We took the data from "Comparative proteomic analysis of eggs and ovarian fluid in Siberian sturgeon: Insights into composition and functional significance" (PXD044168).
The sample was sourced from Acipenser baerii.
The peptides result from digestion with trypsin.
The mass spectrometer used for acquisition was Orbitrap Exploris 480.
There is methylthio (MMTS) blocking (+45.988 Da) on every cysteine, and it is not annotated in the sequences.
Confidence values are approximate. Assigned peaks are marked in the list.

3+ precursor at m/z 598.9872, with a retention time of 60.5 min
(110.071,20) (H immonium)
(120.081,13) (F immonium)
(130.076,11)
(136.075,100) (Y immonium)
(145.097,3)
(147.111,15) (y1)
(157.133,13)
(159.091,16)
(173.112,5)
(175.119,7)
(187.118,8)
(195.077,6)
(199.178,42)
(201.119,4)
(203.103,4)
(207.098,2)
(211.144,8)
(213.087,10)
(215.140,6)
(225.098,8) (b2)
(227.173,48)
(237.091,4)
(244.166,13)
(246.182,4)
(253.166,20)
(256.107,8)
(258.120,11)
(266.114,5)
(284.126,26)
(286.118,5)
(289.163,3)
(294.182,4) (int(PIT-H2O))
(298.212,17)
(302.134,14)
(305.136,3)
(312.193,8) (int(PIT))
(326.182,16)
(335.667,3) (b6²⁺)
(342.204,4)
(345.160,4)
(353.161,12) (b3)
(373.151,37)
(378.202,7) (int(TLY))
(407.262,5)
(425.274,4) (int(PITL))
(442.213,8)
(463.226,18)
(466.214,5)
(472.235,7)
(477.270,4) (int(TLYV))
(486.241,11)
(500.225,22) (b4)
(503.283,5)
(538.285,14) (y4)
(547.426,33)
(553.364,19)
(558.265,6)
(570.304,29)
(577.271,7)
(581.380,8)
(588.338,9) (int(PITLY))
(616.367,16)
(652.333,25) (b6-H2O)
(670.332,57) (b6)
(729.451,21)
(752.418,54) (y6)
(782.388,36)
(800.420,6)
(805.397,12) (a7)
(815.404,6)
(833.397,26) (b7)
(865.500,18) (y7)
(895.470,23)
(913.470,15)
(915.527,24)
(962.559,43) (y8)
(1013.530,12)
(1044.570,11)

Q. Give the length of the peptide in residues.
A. Peptide length = 15 residues.

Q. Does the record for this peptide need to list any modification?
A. No, there is none to report.

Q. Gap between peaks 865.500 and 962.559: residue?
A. gap=97.059; residue=proline (P); residue mass=97.053

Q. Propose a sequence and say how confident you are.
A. HSQFIGYPITLYVEK (high, 99%)

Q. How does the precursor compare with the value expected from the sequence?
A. Calculation gives m/z 598.9857, hence an error of +2.5 ppm.

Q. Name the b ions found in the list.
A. b2, b3, b4, b6 and b7.